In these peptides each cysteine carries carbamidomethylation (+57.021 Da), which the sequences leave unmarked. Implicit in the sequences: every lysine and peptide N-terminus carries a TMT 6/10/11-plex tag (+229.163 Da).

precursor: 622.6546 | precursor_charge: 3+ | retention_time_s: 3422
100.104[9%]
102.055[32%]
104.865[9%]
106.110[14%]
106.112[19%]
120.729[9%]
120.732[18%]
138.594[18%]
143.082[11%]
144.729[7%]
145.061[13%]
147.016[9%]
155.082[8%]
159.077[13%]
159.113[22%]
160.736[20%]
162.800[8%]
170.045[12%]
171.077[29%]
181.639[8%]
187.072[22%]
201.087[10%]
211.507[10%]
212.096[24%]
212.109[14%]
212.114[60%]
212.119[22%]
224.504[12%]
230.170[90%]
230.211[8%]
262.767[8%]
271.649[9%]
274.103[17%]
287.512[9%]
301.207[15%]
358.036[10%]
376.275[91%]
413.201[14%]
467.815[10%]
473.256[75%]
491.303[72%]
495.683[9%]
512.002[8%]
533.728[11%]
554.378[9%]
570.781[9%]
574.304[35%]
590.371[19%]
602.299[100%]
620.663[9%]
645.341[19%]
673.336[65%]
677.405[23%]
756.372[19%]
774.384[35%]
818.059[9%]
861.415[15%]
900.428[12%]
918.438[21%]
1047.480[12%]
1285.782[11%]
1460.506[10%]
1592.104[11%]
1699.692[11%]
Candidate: AGDEATSGEAASVDK
Posterior probability: 0.99
Calculated mass: 1864.9420 Da | Precursor error: -0.0 ppm | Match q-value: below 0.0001 | Source protein: Centrosome-associated zinc finger protein Cp190 (Cp190, Q24478) | Position in protein: 1054-1068 | Observed mass: 1864.942 Da | Order not shown by the fragments: G2-D3
Fragment annotation: 102.06 immonium E; 143.08 int AA; 145.06 int SG; 159.08 int AS; 187.07 int GE; 201.09 int EA; 230.17 tag ion; 274.10 int SGE; 301.21 b(1); 376.28 y(1); 473.26 b(3); 491.30 y(2); 574.30 a(4); 590.37 y(3); 602.30 b(4); 645.34 a(5); 673.34 b(5); 677.41 y(4); 756.37 b(6)-H2O; 774.38 b(6); 861.42 b(7); 900.43 b(8)-H2O; 918.44 b(8); 1047.48 b(9)

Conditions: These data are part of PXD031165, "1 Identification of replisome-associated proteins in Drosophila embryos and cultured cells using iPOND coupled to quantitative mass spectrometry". The sample analysed here came from Drosophila melanogaster. Conditions of this sample: material: whole embryos; time: 3-5 h after egg laying (post-MZT); extract: iPOND streptavidin pull-down of EdU-labelled nascent chromatin; multiplexed conditions: EdU pulse and thymidine chase replicates. Proteins were proteolysed with trypsin. Fragmentation mode: HCD.